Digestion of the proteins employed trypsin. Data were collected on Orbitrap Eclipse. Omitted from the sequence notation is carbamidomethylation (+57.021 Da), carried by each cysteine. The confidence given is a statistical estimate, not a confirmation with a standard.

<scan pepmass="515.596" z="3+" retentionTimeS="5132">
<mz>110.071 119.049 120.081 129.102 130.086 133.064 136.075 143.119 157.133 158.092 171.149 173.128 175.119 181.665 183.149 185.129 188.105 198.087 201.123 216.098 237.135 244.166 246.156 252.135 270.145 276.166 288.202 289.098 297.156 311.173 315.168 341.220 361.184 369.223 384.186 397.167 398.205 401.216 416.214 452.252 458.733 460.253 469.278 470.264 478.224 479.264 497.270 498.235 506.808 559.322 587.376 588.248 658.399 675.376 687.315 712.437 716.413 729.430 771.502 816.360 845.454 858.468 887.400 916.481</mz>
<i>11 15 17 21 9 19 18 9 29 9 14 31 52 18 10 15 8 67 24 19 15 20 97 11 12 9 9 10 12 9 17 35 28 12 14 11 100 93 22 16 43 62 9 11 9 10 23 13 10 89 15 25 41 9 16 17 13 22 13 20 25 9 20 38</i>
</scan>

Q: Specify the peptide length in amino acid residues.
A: Peptide length = 15 residues.

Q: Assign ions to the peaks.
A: y(2) = 246.156; y(5) = 559.322; y(4) = 460.253; y(1) = 175.119; y(6) = 658.399; a(2) = 157.133; y(3) = 361.184; b(6) = 588.248; y(7) = 729.430; b(9) = 887.400; b(8) = 816.360; b(7) = 687.315; b(2) = 185.129; y(9)-H2O++ = 470.264; internal-CGA = 289.098; y(9)++ = 479.264; y(8) = 858.468; y(1)-NH3 = 158.092

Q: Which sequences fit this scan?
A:
1. ALDCGAVEAVVVDAR | 99%

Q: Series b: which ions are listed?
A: b2, b6, b7, b8 and b9.

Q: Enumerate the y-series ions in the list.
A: y1, y2, y3, y4, y5, y6, y7, y8 and y9.